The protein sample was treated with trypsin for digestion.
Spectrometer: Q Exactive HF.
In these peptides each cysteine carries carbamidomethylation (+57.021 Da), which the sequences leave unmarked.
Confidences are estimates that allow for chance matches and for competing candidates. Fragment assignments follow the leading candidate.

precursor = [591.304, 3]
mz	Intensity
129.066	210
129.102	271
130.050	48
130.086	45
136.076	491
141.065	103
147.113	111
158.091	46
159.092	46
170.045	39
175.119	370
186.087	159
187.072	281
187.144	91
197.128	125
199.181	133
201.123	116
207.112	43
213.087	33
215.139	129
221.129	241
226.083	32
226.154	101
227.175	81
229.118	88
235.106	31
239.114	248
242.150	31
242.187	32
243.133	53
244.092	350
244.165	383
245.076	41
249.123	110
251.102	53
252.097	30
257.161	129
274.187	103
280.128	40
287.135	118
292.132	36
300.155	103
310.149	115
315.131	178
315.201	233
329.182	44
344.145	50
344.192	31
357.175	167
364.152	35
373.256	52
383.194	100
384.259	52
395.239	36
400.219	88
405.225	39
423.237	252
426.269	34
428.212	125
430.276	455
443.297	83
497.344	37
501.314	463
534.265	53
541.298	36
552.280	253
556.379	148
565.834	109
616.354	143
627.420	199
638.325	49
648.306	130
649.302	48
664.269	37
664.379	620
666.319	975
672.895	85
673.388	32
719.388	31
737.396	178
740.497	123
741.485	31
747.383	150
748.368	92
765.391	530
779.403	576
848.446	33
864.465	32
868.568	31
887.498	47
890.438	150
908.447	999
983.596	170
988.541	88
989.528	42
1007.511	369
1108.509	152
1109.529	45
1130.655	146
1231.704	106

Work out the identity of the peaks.
175.119 [y1]; 274.187 [y2]; 373.256 [y3]; 430.276 [y4]; 501.314 [y5]; 664.379 [y6]; 779.403 [y7]; 908.447 [y8]; 1007.511 [y9]; 239.114 [b2]; 310.149 [b3]; 423.237 [b4]; 552.280 [b5]; 666.319 [b6]; 765.391 [b7]; 383.194 [b7++]; 864.465 [b8]; 1108.509 [b10]; 158.091 [y1-NH3]; 257.161 [y2-NH3]; 890.438 [y8-H2O]; 405.225 [b4-H2O]; 534.265 [b5-H2O]; 648.306 [b6-H2O]; 649.302 [b6-NH3]; 747.383 [b7-H2O]; 748.368 [b7-NH3]; 395.239 [a4]; 638.325 [a6]; 737.396 [a7]; 201.123 [VE-CO internal]; 207.112 [YA-CO internal]; 215.139 [LE-CO internal]; 226.083 [EN-H2O internal]; 229.118 [VE internal]; 235.106 [YA internal]; 243.133 [LE internal]; 244.092 [EN internal]; 245.076 [ED internal]; 344.145 [VED internal]; 357.175 [LEN internal]; 136.076 [immonium Y]

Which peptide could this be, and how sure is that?
  HTALENVVEDYAGVVR	firm
Probably co-isolated: AGGEILTFDQLALKAPK, charge 3, m/z 591.34; its peaks: 129.066 [b2]; 147.113 [y1]; 186.087 [b3]; 244.165 [y2]; 315.131 [b4]; 315.201 [y3]; 428.212 [b5]; 443.297 [y4]; 541.298 [b6]; 556.379 [y5]; 627.420 [y6]; 740.497 [y7]; 1130.655 [y10]; 1231.704 [y11]